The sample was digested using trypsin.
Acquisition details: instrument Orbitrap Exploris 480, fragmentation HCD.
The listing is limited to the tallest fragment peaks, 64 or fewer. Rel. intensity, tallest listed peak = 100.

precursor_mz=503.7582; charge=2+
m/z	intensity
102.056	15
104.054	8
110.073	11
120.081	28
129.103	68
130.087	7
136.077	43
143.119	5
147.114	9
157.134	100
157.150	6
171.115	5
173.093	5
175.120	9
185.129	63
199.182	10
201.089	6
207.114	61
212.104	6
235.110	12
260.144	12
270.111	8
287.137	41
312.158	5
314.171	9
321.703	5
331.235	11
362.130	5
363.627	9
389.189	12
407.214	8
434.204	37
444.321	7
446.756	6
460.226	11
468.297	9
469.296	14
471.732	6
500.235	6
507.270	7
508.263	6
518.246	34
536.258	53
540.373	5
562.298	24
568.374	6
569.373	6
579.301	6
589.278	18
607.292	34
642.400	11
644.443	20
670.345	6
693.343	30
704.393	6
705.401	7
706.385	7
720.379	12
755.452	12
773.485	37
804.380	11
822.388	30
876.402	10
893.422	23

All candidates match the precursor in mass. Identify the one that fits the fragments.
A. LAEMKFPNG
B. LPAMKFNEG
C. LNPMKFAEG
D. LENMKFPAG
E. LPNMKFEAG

Selected: A, LAEMKFPNG. Matches (b and y ions) = 9 for A, 1 for B, 1 for C, 1 for D and 1 for E.

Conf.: firm
Peaks accounted for:
- E immonium, 102.06
- M immonium, 104.05
- F immonium, 120.08
- a2, 157.13
- b2, 185.13
- y3-NH3, 270.11
- y3, 287.14
- b3, 314.17
- int EMK, 389.19
- int MKF, 407.21
- y4, 434.20
- int AEMK, 460.23
- int EMKF, 536.26
- y5, 562.30
- y6, 693.34
- b6, 720.38
- y7-H2O, 804.38
- y7, 822.39
- y8-NH3, 876.40
- y8, 893.42